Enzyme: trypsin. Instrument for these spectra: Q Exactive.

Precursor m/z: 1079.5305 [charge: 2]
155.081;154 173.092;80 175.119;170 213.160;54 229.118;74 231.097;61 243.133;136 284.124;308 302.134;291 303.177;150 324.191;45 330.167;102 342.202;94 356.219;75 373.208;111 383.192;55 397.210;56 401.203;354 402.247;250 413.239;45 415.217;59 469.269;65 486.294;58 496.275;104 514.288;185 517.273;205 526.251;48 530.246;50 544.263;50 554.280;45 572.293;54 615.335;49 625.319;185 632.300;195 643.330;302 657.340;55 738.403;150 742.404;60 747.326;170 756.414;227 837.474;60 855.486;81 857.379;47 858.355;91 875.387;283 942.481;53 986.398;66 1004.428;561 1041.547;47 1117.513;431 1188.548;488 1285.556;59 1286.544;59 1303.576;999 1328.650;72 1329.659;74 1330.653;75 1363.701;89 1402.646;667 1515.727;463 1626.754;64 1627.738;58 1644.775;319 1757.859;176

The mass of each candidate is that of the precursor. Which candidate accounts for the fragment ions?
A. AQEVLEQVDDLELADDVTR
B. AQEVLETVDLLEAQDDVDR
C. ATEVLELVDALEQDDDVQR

Answer: C (ATEVLELVDALEQDDDVQR).

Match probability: 99%
Ions assigned: {"155.081": "b2-H2O+", "173.092": "b2+", "175.119": "y1+", "213.160": "VL internal", "229.118": "EV internal", "231.097": "TE internal", "243.133": "LE internal", "284.124": "b3-H2O+", "302.134": "b3+", "303.177": "y2+", "324.191": "EVL-H2O internal", "330.167": "TEV internal", "342.202": "EVL internal", "356.219": "LEL internal", "373.208": "a4+", "383.192": "b4-H2O+", "401.203": "b4+", "402.247": "y3+", "486.294": "a5+", "496.275": "b5-H2O+", "514.288": "b5+", "517.273": "y4+", "615.335": "a6+", "625.319": "b6-H2O+", "632.300": "y5+", "643.330": "b6+", "738.403": "b7-H2O+", "747.326": "y6+", "756.414": "b7+", "837.474": "b8-H2O+", "855.486": "b8+", "857.379": "y7-H2O+", "858.355": "y7-NH3+", "875.387": "y7+", "1004.428": "y8+", "1041.547": "b10+", "1117.513": "y9+", "1188.548": "y10+", "1285.556": "y11-H2O+", "1286.544": "y11-NH3+", "1303.576": "y11+", "1402.646": "y12+", "1515.727": "y13+", "1626.754": "y14-H2O+", "1627.738": "y14-NH3+", "1644.775": "y14+", "1757.859": "y15+"}